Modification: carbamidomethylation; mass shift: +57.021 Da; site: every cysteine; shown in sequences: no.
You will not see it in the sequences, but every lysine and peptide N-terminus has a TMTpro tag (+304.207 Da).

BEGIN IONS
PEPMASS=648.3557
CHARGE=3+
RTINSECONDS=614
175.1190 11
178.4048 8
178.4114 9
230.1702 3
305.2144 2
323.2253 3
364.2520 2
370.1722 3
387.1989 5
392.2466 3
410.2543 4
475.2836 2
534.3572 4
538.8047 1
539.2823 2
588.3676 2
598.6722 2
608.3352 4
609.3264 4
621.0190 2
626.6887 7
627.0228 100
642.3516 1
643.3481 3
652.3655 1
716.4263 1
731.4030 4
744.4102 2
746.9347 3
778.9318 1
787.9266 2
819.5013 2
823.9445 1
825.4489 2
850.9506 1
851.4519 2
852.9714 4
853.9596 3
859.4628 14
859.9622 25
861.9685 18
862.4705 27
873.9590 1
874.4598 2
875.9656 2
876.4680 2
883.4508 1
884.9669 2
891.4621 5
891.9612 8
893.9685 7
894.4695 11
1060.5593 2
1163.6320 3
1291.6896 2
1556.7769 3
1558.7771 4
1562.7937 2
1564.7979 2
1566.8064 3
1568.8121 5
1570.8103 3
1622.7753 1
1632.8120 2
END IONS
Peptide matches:
1. SM(ox)IQSQEKPDR (90%)
PTMs: oxidation on M2; Molecular formula: C69[13C]14H141N19[15N]4O27S; Precursor error: +0.7 ppm; Observed mass: 1942.045 Da; Termini: one end was not made by the enzyme; Order not shown by the fragments: Q6-E7, P9-D10
Explained peaks: y1 = 175.1190 | whole tag = 305.2144 | a1 = 364.2520 | y3-NH3 = 370.1722 | y3 = 387.1989 | b1 = 392.2466 | y4^2+ = 410.2543 | b2-CH4SO = 475.2836 | y6^2+ = 538.8047 | b2 = 539.2823 | b3-CH4SO = 588.3676 | prec-CH4SO^3+ = 627.0228 | prec-H2O^3+ = 642.3516 | b3 = 652.3655 | b4-CH4SO = 716.4263 | b8^2+ = 778.9318 | y4 = 819.5013 | b10-H2O^2+ = 875.9656 | b10-NH3^2+ = 876.4680 | b10^2+ = 884.9669 | b7-CH4SO = 1060.5593 | y7 = 1163.6320 | y8 = 1291.6896

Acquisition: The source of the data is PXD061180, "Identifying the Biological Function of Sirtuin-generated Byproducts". This one is from Homo sapiens. Experimental condition: strain: HCT116; material: cell lysate; extract: soluble fraction after 48-58 °C heat gradient; multiplexed treatments: water control, O-acetyl-ADP-ribose, ADP-ribose, nicotinamide, NAD, AMP (1 mM each). Digestion enzyme: trypsin. Measured on Orbitrap Fusion Lumos (HCD).